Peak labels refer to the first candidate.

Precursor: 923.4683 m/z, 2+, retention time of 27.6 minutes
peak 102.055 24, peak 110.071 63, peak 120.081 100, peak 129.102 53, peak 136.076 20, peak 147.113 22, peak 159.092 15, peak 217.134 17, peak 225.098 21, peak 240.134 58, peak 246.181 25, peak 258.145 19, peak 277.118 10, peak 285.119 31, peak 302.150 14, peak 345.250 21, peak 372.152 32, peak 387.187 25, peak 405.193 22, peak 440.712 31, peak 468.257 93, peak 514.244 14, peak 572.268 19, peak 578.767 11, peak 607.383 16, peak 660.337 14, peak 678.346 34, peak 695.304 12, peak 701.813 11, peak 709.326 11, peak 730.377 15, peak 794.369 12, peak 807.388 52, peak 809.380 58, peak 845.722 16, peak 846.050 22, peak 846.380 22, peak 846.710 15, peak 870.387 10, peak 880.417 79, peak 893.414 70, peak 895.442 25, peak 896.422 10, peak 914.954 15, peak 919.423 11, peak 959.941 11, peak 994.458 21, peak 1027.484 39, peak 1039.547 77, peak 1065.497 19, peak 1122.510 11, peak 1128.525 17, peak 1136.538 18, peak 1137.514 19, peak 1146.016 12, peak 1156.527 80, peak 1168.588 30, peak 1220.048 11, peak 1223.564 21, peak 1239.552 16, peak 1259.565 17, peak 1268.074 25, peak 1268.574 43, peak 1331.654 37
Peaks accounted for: 147.113 = y1 +K | 246.181 = y2 +V | 345.250 = y3 +V | 607.383 = y5 +YV | 1039.547 = y9 | 1168.588 = y10 +E | 1331.654 = y11 +Y | 730.377 = y12++ +K | 258.145 = b3 +GSL | 387.187 = b4 +E | 678.346 = b6 +KY | 807.388 = b7 +E | 1239.552 = b11 | 701.813 = b12++ +Y | 129.102 = y1-H2O | 240.134 = b3-H2O | 660.337 = b6-H2O | 914.954 = prec-NH3++ | 695.304 = int. PYGDYV | 102.055 = imm. E | 136.076 = imm. Y
Best match: GSLEKYEPYGDYVVVK
Probability correct: 99%
Could also be: none found
Theoretical neutral mass: 1844.9196 Da | Mass error: +1.3 ppm | Share of listed intensity explained: 33% | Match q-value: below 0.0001
Another precursor seems to contribute: RPVDPEDAFEPFGWEKNNDSHSAATPSHSISHE, charge 4, m/z 923.42; its peaks: 285.119 = y2 | 372.152 = y3 | 468.257 = b4 | 572.268 = y5 | 709.326 = y6 | 809.380 = b7 | 880.417 = b8 | 893.414 = y8 | 994.458 = y9 | 1027.484 = b9 | 1065.497 = y10 | 1136.538 = y11 | 1156.527 = b10 | 1223.564 = y12

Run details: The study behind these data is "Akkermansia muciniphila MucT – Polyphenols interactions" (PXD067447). Taxonomy: Akkermansia muciniphila ATCC BAA-835. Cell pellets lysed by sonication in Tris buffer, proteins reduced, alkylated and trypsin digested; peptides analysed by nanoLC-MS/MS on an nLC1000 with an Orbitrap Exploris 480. Conditions of this sample: strain: MucT (ATCC BAA-835); material: cells; medium: basal medium; treatment: vehicle control; time: 21 h. The sample was digested using trypsin. Instrument and fragmentation method: Orbitrap Exploris 480, HCD.